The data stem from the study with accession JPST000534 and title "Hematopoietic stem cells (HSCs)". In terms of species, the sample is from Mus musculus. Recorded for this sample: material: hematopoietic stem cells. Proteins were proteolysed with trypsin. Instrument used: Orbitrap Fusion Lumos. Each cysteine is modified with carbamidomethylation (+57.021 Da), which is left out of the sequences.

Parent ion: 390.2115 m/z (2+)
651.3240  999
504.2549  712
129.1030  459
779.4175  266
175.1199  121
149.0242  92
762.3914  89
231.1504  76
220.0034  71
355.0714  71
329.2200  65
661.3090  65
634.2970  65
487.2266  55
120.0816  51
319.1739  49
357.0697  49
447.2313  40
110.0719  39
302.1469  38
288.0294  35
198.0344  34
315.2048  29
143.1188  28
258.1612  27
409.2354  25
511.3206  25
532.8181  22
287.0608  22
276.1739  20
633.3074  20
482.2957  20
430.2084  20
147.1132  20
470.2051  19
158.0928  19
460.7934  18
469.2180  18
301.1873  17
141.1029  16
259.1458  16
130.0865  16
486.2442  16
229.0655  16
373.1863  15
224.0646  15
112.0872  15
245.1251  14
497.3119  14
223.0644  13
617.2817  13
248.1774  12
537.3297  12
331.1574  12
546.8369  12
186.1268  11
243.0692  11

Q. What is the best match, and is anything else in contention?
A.
  KFGQGSR	high, 99%

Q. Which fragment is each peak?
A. y6 651.3240 | y5 504.2549 | precursor 779.4175 | y1 175.1199 | y6-NH3 634.2970 | y5-NH3 487.2266 | imm. F 120.0816 | y3 319.1739 | y4 447.2313 | y3-NH3 302.1469 | b2-H2O 258.1612 | b2 276.1739 | y6-H2O 633.3074 | y4-NH3 430.2084 | y1-NH3 158.0928 | b2-NH3 259.1458 | y5-H2O 486.2442 | imm. R-NH3 112.0872 | y2-NH3 245.1251 | a2 248.1774

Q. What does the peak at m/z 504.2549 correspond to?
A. m/z 504.2549, ion y5, the last 5 residues (GQGSR), charge 1+.

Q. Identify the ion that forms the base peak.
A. m/z 651.3240: y6, the last 6 residues (FGQGSR), charge 1+.